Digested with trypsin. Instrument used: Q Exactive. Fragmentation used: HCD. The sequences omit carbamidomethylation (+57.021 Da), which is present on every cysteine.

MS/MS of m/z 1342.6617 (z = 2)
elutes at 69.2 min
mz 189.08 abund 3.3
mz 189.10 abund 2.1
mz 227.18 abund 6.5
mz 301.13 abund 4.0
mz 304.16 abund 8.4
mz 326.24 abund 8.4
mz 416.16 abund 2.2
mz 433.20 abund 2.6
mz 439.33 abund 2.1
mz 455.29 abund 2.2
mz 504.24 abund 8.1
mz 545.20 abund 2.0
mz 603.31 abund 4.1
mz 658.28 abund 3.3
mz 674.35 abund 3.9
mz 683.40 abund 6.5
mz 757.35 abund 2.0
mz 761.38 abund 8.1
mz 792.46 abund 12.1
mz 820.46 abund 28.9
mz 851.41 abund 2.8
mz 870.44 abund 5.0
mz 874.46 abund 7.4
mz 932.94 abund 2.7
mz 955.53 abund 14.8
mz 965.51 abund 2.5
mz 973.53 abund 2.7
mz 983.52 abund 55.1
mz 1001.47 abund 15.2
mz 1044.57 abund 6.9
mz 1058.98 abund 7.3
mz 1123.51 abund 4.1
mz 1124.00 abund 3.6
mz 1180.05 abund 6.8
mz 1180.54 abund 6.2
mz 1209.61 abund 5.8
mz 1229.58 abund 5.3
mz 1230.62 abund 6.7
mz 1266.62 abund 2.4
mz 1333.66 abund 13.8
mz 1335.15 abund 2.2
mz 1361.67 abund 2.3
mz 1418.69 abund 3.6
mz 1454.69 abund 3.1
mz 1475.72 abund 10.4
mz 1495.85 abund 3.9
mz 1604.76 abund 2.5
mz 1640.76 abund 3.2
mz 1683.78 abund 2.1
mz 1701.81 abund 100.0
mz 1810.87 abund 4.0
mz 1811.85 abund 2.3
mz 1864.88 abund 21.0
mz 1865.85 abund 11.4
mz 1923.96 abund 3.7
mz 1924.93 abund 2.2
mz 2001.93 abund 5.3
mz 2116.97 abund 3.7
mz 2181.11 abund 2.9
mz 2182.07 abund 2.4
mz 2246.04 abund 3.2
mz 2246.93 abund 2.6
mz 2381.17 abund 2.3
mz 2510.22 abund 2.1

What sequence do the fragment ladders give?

The precursor m/z of 1342.6617 at charge 2+ translates to a neutral mass of 2683.309 Da.

The y ions, taken from the C-terminus, build up from water plus a proton (19.018):
y2 304.16: +285.14 = a gap that fits E + R, or V + W (order open)
y3 433.20: +129.04 = E
y4 504.24: +71.04 = A
y5 603.31: +99.07 = V
y6 674.35: +71.04 = A
y7 761.38: +87.03 = S
y8 874.46: +113.08 = L/I
y9 973.53: +99.07 = V
y10 1044.57: +71.04 = A
y12 1230.62: +186.05 = a gap that fits A + D, or E + G (order open)
y13 1361.67: +131.05 = M
y14 1418.69: +57.02 = G
y15 1475.72: +57.03 = G
y16 1604.76: +129.04 = E
y17 1701.81: +97.05 = P
y18 1864.88: +163.07 = Y
y19 2001.93: +137.05 = H
y20 2116.97: +115.04 = D
Remaining mass between the last y ion and MH+: 567.35 = a gap, left open

Take a proton (1.007) as the start and read the b series from the N-terminus:
b2 227.18: +226.17 = possibly L/I + L/I
b3 326.24: +99.06 = V
b4 439.33: +113.09 = L/I
b6 683.40: +244.07 = a gap that fits D + E, or M(+15.99) + P (order open)
b7 820.46: +137.06 = H
b8 983.52: +163.06 = Y
b10 1209.61: +226.09 = a gap that fits E + P (order open)
b(n) 1454.69: +245.08 = a gap that fits M + N (order open)
b(n) 1640.76: +186.07 = a gap that fits W, or A + D, or E + G (order open)
b(n) 1810.87: +170.11 = a gap that fits A + V, or G + L/I (order open)
b(n) 1923.96: +113.09 = L/I
b(n) 2181.11: +257.15 = a gap that fits E + K, or R + T (order open)
b(n) 2510.22: +329.11 = a gap, left open
Delta (MH+ - H2O - last b): 156.09 = R

Joining the ladders at b 439.33 and y 2116.97: 129.02 = E
Joining the ladders at b 2510.22 and y 304.16: 129.06 = E

Putting the steps together: <226.17>VLEDHYPEGGM<186.07>AVLSAVAEER. This is not a full sequence. Mass does not tell L from I, so L stands for either.

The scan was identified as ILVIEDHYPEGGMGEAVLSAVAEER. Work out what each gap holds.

IL weighs 226.168, for the gap of 226.17.
GE weighs 186.064, for the gap of 186.07.
Calculated mass 2683.316 Da; observed 2683.309 Da.

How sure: 99%
Peak assignments: 227.18 b2; 301.13 internal HY; 304.16 y2; 326.24 b3; 416.16 internal DHY; 433.20 y3; 439.33 b4; 455.29 internal LVIE; 504.24 y4; 545.20 internal EDHY; 603.31 y5; 674.35 y6; 683.40 b6; 761.38 y7; 792.46 a7; 820.46 b7; 851.41 y17²⁺; 874.46 y8; 932.94 y18²⁺; 955.53 y9-H2O; 965.51 b8-H2O; 973.53 y9; 983.52 b8; 1001.47 y19²⁺; 1044.57 y10; 1058.98 y20²⁺; 1123.51 y21²⁺; 1180.05 y22²⁺; 1209.61 b10; 1229.58 y23²⁺; 1230.62 y12; 1333.66 precursor-H2O²⁺; 1361.67 y13; 1418.69 y14; 1454.69 b13; 1475.72 y15; 1604.76 y16; 1640.76 b15; 1701.81 y17; 1810.87 b17; 1864.88 y18; 1923.96 b18; 2001.93 y19; 2116.97 y20; 2181.11 b21; 2381.17 b23; 2510.22 b24